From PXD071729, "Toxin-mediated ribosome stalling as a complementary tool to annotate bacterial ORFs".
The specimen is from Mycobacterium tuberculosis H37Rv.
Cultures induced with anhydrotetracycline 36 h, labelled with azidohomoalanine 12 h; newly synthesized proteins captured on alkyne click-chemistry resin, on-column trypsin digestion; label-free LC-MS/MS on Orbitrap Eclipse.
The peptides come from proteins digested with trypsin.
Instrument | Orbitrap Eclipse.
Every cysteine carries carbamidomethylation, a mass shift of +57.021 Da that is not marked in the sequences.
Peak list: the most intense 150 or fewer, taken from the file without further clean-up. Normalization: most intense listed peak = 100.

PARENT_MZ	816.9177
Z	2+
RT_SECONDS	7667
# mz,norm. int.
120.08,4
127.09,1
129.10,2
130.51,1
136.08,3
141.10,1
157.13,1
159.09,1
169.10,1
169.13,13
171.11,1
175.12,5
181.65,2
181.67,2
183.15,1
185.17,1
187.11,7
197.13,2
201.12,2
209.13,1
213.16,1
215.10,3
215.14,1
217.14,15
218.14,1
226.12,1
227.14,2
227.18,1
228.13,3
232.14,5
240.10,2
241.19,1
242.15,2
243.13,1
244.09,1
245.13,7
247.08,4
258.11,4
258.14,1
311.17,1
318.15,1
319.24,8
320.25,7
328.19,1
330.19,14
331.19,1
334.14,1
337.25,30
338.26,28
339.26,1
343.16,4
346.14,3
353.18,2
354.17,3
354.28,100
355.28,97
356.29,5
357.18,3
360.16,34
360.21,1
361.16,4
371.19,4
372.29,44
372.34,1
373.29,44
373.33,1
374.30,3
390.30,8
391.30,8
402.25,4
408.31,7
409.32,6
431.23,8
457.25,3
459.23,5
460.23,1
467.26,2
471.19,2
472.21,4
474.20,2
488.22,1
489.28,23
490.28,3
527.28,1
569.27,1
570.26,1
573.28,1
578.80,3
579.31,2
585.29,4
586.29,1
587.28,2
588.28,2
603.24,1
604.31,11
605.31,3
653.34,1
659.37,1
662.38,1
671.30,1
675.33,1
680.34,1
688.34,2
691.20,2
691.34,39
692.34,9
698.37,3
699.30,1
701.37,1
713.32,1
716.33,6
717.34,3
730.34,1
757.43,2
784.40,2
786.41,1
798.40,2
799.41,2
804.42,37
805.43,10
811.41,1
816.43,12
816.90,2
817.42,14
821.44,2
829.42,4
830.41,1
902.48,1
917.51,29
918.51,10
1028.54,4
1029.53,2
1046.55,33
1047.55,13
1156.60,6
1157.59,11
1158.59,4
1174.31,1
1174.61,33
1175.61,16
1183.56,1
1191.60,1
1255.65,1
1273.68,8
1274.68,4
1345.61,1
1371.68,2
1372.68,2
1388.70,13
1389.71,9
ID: LMDVQELLSDSGIGR (prob. 99%)
Chemical formula: C68H117N19O25S
Mass error: +1.2 ppm
Explained intensity: 48%
Cleavages seen: 12 of 14
Protein match: Chromosome partition protein Smc (smc, P9WGF3)
Location: 121-135
Measured neutral mass: 1631.821 Da
Peak labels: int. GI = 171.11, y_1 = 175.12, int. DV-CO = 187.11, int. LS = 201.12, int. DV = 215.10, int. EL-CO = 215.14, a_2 = 217.14, a_2 M+1 = 218.14, int. LL = 227.18, int. VQ = 228.13, y_2 = 232.14, int. QE-H2O = 240.10, int. EL = 243.13, b_2 = 245.13, int. MD = 247.08, int. QE = 258.11, int. DVQ = 343.16, int. MDV = 346.14, int. QEL-H2O = 353.18, int. VQE = 357.18, b_3 = 360.16, b_3 M+1 = 361.16, int. QEL = 371.19, y_4 = 402.25, a_4 = 431.23, b_4 = 459.23, b_4 M+1 = 460.23, int. DVQE = 472.21, int. MDVQ = 474.20, y_5 = 489.28, y_5 M+1 = 490.28, b_5-H2O = 569.27, b_5-NH3 = 570.26, y_11-H2O++ = 578.80, y_11-H2O++ M+1 = 579.31, b_5 = 587.28, y_6 = 604.31, y_6 M+1 = 605.31, y_7 = 691.34, y_7 M+1 = 692.34, b_6-NH3 = 699.30, b_6 = 716.33, b_6 M+1 = 717.34, y_8-H2O = 786.41, y_8 = 804.42, y_8 M+1 = 805.43, b_7 = 829.42, b_7 M+1 = 830.41, y_9 = 917.51, y_9 M+1 = 918.51, y_10-H2O = 1028.54, y_10-H2O M+1 = 1029.53, y_10 = 1046.55, y_10 M+1 = 1047.55, y_11-H2O = 1156.60, y_11-NH3 = 1157.59, y_11-NH3 M+1 = 1158.59, y_11 = 1174.61, y_11 M+1 = 1175.61, y_12 = 1273.68, y_12 M+1 = 1274.68, y_13-NH3 = 1371.68, y_13-NH3 M+1 = 1372.68, y_13 = 1388.70, y_13 M+1 = 1389.71